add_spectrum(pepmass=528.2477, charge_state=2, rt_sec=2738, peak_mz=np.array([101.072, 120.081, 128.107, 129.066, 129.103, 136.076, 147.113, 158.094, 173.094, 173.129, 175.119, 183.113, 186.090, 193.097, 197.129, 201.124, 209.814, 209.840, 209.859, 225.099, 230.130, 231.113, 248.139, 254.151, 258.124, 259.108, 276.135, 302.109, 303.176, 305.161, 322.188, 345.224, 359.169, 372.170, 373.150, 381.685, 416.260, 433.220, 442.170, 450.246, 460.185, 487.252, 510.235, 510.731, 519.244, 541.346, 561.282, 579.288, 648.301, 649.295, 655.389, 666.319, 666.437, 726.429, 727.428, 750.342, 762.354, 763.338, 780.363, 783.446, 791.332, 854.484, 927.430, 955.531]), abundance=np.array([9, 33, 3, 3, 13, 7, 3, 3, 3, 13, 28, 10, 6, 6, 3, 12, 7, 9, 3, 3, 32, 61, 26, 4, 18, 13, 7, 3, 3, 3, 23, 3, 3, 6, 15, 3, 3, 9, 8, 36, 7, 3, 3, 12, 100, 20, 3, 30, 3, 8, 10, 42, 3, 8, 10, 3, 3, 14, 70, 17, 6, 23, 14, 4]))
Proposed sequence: QFNSEQFR - confident
Modified residues: none; Theoretical neutral mass: 1054.4832 Da; Mass error: -2.2 ppm; Backbone bonds with an ion: 7 of 7; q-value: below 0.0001; From protein: Oxidoreductase (BSQ49_00865, A0A3Q8CJH6); Organism: Liquorilactobacillus hordei; Residues whose order the peaks leave open: none
Peak identities: a1 (101.072) | imm F (120.081) | y1-NH3 (158.094) | y1 (175.119) | a2 (248.139) | b2-H2O (258.124) | b2-NH3 (259.108) | b2 (276.135) | y2-NH3 (305.161) | y2 (322.188) | b3-H2O (372.170) | b3-NH3 (373.150) | y3-NH3 (433.220) | y3 (450.246) | b4-NH3 (460.185) | prec-H2O++ (519.244) | y4-H2O (561.282) | y4 (579.288) | y5-NH3 (649.295) | y5 (666.319) | y6-H2O (762.354) | y6-NH3 (763.338) | y6 (780.363) | y7 (927.430)

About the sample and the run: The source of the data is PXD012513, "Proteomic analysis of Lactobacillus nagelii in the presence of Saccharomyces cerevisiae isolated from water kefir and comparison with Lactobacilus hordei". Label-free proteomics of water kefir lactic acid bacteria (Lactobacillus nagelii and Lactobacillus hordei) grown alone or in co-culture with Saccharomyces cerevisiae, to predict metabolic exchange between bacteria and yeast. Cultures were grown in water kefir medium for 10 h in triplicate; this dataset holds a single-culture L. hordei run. The sample: organism: Liquorilactobacillus hordei; strain: TMW 1.1822; material: whole culture cells; treatment: none (single culture); time: 10 hour; medium: water kefir medium. The digestion used trypsin. Acquired on Q Exactive HF with HCD.